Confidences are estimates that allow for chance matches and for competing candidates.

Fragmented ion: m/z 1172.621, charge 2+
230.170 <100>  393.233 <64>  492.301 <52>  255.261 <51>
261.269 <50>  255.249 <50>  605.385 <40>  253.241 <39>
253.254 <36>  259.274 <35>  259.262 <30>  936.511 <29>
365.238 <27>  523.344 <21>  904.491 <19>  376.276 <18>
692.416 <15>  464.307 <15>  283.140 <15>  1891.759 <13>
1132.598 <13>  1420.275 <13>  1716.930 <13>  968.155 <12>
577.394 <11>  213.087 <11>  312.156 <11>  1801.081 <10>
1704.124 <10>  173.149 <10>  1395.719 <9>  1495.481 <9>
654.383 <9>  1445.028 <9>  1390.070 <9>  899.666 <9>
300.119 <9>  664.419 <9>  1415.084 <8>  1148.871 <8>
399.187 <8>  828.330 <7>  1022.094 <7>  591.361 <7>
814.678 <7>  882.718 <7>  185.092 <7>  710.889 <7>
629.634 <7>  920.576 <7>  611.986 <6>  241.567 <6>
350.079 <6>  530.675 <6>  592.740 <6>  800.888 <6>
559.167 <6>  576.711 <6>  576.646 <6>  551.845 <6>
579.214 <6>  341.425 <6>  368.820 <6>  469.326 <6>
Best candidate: (+229.16)-YVLSPDVEFEPNAMFK(+229.16) (confidence 99%)
PTMs: a TMT 6/10/11-plex tag on the N-terminus and a TMT 6/10/11-plex tag on K16
Calculated mass: 2343.2227 Da
Intensity explained: 45%
Bonds covered: 10 of 15
Species: Mytilus galloprovincialis
Precursor neutral mass: 2343.227 Da
Matched peaks: y1 at 376.276; y2 at 523.344; y3 at 654.383; y6 at 936.511; b1 at 393.233; b2 at 492.301; b3 at 605.385; b4 at 692.416; b6 at 904.491; b8 at 1132.598; a1 at 365.238; a2 at 464.307; a3 at 577.394; a4 at 664.419; internal PNA at 283.140; internal SPD at 300.119; internal PDV at 312.156; internal SPDV at 399.187; intact tag at 230.170

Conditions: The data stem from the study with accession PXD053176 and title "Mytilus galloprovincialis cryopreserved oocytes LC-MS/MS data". The sample was obtained from Mytilus galloprovincialis. Sample conditions: material: oocytes; multiplexed conditions: seawater control, DMSO 1.5 M, ethylene glycol 1.5 M, each cryoprotectant with flash freezing or monitored slow freezing; fraction: 5. Enzyme: trypsin. Instrument of acquisition: LTQ Orbitrap Elite.